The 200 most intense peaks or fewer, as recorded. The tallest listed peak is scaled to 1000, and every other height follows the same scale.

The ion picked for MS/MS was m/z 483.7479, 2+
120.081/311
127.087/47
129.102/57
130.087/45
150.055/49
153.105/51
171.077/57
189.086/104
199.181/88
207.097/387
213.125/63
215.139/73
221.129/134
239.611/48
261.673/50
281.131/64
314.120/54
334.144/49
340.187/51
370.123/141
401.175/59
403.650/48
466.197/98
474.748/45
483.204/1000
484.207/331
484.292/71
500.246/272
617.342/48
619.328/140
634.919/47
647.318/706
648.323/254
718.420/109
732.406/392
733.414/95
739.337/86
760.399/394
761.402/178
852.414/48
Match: REDVFITS (prob. 95%)
Mods: none
Chemical formula: C42H67N11O15
Monoisotopic mass: 965.4818 Da
Matched intensity: 52%
Backbone bonds with an ion: 4 of 7
Protein match: D-xylose reductase [NAD(P)H] (AO090023000264, Q2UHY1)
Organism: Aspergillus oryzae
Peptide ends: one end was not made by the enzyme
Order not fixed by the main ion series: R1-D3, T7-S8
Ion assignments: 120.081 = immonium F, 189.086 = y2-H2O, 207.097 = y2, 215.139 = internal IT, 401.175 = b3, 474.748 = prec-H2O 2+, 500.246 = b4, 647.318 = b5, 648.323 = b5 iso1, 732.406 = a6, 733.414 = a6 iso1, 760.399 = b6, 761.402 = b6 iso1

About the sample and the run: The study covers Lathyrus oleraceus and Aspergillus oryzae RIB40. The study asks how spore inoculum size affects solid-state fermentation of whole yellow pea by Aspergillus oryzae, grown for 7 days. Aqueous extracts of colonized peas from different inoculum sizes were compared by secretome proteomics, alongside enzyme assays, colonization, biomass loss and sporulation. Experimental condition: material: aqueous extract of colonized pea; time: 7 days; medium: whole yellow pea (solid-state fermentation). Proteins were subjected to digestion with trypsin. Tandem mass spectra were obtained on Orbitrap Exploris 480.